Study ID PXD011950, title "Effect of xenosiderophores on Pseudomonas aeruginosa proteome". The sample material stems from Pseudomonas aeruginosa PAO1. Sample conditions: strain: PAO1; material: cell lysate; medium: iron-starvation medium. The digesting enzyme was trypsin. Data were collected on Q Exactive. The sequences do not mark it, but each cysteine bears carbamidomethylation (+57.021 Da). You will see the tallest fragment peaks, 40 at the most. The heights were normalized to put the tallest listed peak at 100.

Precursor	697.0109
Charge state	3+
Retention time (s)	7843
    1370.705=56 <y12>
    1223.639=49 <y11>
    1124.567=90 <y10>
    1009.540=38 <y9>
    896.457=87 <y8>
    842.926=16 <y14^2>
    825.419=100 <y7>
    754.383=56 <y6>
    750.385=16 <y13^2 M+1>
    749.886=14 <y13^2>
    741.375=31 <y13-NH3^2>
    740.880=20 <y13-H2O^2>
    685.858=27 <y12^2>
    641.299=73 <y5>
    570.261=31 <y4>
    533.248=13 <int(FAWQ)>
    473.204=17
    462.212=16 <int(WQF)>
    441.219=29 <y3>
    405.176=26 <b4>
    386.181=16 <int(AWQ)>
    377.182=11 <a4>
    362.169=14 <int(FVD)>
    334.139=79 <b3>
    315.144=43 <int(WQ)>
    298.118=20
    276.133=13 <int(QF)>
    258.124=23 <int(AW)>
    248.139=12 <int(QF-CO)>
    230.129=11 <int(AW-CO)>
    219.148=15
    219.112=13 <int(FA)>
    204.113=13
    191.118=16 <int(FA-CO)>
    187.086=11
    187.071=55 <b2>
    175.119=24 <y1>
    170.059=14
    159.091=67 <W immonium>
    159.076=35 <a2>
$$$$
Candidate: GEFAWQFVDLAALAEHER
Estimated confidence: 99%
Competing matches: none in contention
Precursor error: +2.1 ppm; Matched intensity: 93%; Cleavages seen: 15 of 17; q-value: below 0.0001; Protein's organism: Pseudomonas aeruginosa; Measured neutral mass: 2088.011 Da